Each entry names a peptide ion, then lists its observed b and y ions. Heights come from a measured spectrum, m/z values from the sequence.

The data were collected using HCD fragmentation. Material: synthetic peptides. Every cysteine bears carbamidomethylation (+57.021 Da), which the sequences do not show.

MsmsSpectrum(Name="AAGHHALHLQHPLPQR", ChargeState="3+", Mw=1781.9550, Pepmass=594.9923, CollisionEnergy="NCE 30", data={1036.544: (19, "b10"), 988.569: (6, "y8"), 908.485: (5, "b9"), 875.485: (8, "y7"), 747.426: (23, "y6"), 723.907: (58, "y12++"), 655.378: (22, "y11++"), 610.367: (100, "y5"), 587.305: (33, "b11++"), 563.317: (8, "y9++"), 518.775: (19, "b10++"), 494.788: (7, "y8++"), 400.230: (8, "y3"), 398.204: (19, "b8++"), 374.217: (16, "y6++"), 337.162: (5, "b4"), 175.119: (8, "y1")})

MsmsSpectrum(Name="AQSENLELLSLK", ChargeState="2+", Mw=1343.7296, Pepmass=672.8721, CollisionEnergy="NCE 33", data={1145.641: (86, "y10"), 1058.609: (16, "y9"), 998.515: (1, "b9"), 929.567: (26, "y8"), 885.431: (2, "b8"), 815.524: (18, "y7"), 772.347: (2, "b7"), 702.440: (36, "y6"), 643.305: (3, "b6"), 637.354: (1, "y11++"), 573.397: (33, "y5"), 530.221: (1, "b5"), 465.287: (1, "y8++"), 460.313: (34, "y4"), 347.229: (66, "y3"), 287.135: (16, "b3"), 260.197: (22, "y2"), 200.103: (100, "b2"), 147.113: (26, "y1")})

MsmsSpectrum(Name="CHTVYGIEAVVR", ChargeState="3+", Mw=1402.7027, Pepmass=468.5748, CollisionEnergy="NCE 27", data={960.424: (3, "b8"), 831.382: (18, "b7"), 743.441: (12, "y7"), 718.298: (74, "b6"), 686.420: (15, "y6"), 661.276: (4, "b5"), 573.336: (100, "y5"), 503.290: (10, "y9++"), 498.213: (14, "b4"), 444.293: (61, "y4"), 399.145: (8, "b3"), 373.256: (26, "y3"), 359.652: (3, "b6++"), 298.097: (9, "b2"), 274.187: (21, "y2"), 175.119: (34, "y1")})

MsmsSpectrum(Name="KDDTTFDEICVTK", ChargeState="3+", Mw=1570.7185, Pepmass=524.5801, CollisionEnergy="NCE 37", data={1011.482: (6, "y8"), 952.389: (7, "b8"), 864.413: (65, "y7"), 823.347: (30, "b7"), 749.386: (50, "y6"), 708.320: (18, "b6"), 620.344: (70, "y5"), 561.251: (61, "b5"), 507.260: (100, "y4"), 460.204: (16, "b4"), 359.156: (20, "b3"), 347.229: (39, "y3"), 310.675: (6, "y5++"), 248.160: (74, "y2"), 244.129: (28, "b2"), 147.113: (35, "y1")})

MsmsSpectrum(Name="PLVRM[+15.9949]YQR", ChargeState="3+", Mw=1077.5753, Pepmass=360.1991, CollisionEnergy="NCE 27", data={776.412: (1, "b6"), 613.276: (1, "y4"), 491.269: (100, "y7++"), 466.314: (1, "b4"), 466.241: (4, "y3"), 452.739: (1, "b7++"), 434.727: (61, "y6++"), 388.710: (1, "b6++"), 385.192: (4, "y5++"), 310.213: (1, "b3"), 307.178: (1, "b5++"), 303.178: (3, "y2"), 233.660: (2, "b4++"), 233.624: (1, "y3++"), 211.144: (8, "b2"), 175.119: (8, "y1")})

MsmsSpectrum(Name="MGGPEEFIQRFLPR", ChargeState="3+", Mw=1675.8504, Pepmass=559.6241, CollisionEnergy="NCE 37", data={929.568: (1, "y7"), 816.484: (1, "y6"), 773.412: (100, "y13++"), 744.902: (27, "y12++"), 716.391: (20, "y11++"), 688.425: (1, "y5"), 667.864: (35, "y10++"), 603.343: (35, "y9++"), 538.822: (24, "y8++"), 532.324: (6, "y4"), 465.288: (6, "y7++"), 408.746: (3, "y6++"), 385.256: (3, "y3"), 344.716: (1, "y5++"), 343.143: (1, "b4"), 272.172: (9, "y2"), 246.091: (4, "b3"), 189.069: (9, "b2"), 175.119: (7, "y1")})

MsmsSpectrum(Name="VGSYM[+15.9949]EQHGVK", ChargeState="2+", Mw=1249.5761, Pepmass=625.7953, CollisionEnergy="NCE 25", data={1151.515: (10, "y10"), 1104.478: (23, "b10"), 1094.494: (8, "y9"), 1007.461: (9, "y8"), 1005.409: (7, "b9"), 948.388: (14, "b8"), 844.398: (30, "y7"), 811.329: (6, "b7"), 697.363: (21, "y6"), 683.271: (5, "b6"), 576.261: (100, "y10++"), 568.320: (12, "y5"), 554.228: (5, "b5"), 552.743: (9, "b10++"), 547.750: (80, "y9++"), 504.234: (36, "y8++"), 503.208: (4, "b9++"), 440.262: (20, "y4"), 422.703: (3, "y7++"), 407.193: (3, "b4"), 303.203: (27, "y3"), 246.181: (6, "y2"), 244.129: (10, "b3"), 157.097: (10, "b2"), 147.113: (24, "y1")})

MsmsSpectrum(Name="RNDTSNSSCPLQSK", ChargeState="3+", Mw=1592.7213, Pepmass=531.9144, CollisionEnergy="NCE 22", data={1022.396: (8, "b9"), 1020.478: (2, "y9"), 906.435: (9, "y8"), 862.365: (11, "b8"), 819.403: (21, "y7"), 775.333: (14, "b7"), 732.371: (42, "y6"), 724.315: (4, "b13++"), 688.301: (23, "b6"), 680.799: (3, "b12++"), 616.770: (1, "b11++"), 574.258: (13, "b5"), 572.340: (100, "y5"), 560.228: (1, "b10++"), 511.701: (4, "b9++"), 510.743: (2, "y9++"), 487.226: (8, "b4"), 475.287: (2, "y4"), 453.721: (7, "y8++"), 431.686: (9, "b8++"), 410.205: (8, "y7++"), 388.170: (24, "b7++"), 386.178: (2, "b3"), 366.689: (15, "y6++"), 362.203: (4, "y3"), 344.654: (2, "b6++"), 287.633: (1, "b5++"), 286.674: (20, "y5++"), 244.117: (2, "b4++"), 234.145: (12, "y2"), 147.113: (3, "y1")})